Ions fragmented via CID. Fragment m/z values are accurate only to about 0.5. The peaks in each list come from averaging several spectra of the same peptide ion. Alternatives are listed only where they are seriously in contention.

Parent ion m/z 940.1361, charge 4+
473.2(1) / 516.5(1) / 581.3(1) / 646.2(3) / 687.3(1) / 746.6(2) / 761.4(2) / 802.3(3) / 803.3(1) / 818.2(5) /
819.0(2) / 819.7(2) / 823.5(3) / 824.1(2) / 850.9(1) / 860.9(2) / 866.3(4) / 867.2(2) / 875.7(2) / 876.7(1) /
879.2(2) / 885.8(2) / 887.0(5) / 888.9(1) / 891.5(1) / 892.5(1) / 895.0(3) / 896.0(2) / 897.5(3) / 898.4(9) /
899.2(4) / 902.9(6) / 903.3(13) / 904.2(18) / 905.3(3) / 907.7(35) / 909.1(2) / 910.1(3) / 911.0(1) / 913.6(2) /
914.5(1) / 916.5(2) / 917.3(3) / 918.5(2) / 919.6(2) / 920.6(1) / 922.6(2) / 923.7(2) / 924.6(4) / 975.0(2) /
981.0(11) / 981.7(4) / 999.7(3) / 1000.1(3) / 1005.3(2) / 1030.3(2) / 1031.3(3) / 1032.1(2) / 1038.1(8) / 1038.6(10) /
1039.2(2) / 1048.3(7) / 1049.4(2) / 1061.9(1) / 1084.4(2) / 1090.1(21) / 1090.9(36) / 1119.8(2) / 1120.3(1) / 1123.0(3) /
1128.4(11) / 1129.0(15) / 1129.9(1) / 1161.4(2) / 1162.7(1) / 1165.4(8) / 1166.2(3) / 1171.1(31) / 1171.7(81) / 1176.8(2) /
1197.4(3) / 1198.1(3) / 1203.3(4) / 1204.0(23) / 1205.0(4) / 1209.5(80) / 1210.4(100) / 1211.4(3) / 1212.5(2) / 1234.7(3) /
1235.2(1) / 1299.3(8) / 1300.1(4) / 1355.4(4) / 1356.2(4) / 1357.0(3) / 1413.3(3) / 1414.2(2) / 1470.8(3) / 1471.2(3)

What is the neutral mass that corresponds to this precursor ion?
3756.515 Da, obtained as 4 × (m/z − 1.00728).

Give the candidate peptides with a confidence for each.
LKDLGHPVEEEDESGDQEDDDDELDDGDRDQDI
Confidence in the match: very high

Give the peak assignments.
- 898.4: b24-H2O^3 or b24-NH3^3
- 904.2: b24^3
- 981.0: b26^3
- 1038.1: b28^3
- 1048.3: y9
- 1049.4: y9+i
- 1090.9: y19^2
- 1128.4: b30^3 or y30-H2O^3
- 1161.4: y10
- 1165.4: b31-H2O^3
- 1171.1: b31^3
- 1209.5: b32^3
- 1234.7: b22^2
- 1413.3: b25^2
- 1470.8: b26^2

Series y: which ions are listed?
y9, y10 and y19.

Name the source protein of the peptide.
General vesicular transport factor p115 (Uso1, P41542), residues 927 to 959.